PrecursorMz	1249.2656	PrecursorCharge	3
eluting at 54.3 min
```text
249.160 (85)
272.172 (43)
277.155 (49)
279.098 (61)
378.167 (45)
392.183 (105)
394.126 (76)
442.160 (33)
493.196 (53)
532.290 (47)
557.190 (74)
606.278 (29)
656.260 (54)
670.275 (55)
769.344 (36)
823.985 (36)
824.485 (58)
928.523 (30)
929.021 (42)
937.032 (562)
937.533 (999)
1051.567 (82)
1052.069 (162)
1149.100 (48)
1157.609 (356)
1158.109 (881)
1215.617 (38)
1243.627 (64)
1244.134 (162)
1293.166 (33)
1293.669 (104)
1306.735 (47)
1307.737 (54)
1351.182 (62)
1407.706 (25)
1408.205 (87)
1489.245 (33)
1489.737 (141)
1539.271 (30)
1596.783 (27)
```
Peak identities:
272.172,y_2+ +PR
532.290,y_4+ +PY
1306.735,y_12+
823.985,y_15++ +LAR
937.032,y_17++ +PE
1051.567,y_19++ +ND
1157.609,y_21++ +PD
1243.627,y_23++ +GD
1293.166,y_24++ +V
1407.706,y_26++ +ND
1489.245,y_27++ +Y
277.155,b_2+ +IY
392.183,b_3+ +D
670.275,b_5+ +YD
769.344,b_6+ +V
928.523,y_17-NH3++
1149.100,y_21-NH3++
249.160,a_2+
378.167,internal YDV
394.126,internal DYD
442.160,internal YDY
493.196,internal DYDV
557.190,internal YDYD
824.485,y_15++ isotope
929.021,y_17-NH3++ isotope
937.533,y_17++ isotope
1052.069,y_19++ isotope
1158.109,y_21++ isotope
1244.134,y_23++ isotope
1307.737,y_12+ isotope
Assignment: IYDYDVYNDVGDPDNDPELARPVIGGLTHPYPR
Confidence: good
Next best: none
PTMs: none
Monoisotopic mass: 3744.7696 Da
Precursor error: +1.4 ppm
Explained intensity: 87%
Cleavages seen: 14 of 32
Neutral mass: 3744.775 Da

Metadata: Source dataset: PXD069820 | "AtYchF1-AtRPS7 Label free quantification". Origin (species): Arabidopsis thaliana. Experimental condition: material: whole seedlings; time: 11 days old. Protein digestion was performed with trypsin. Measured on Orbitrap Fusion Lumos (HCD).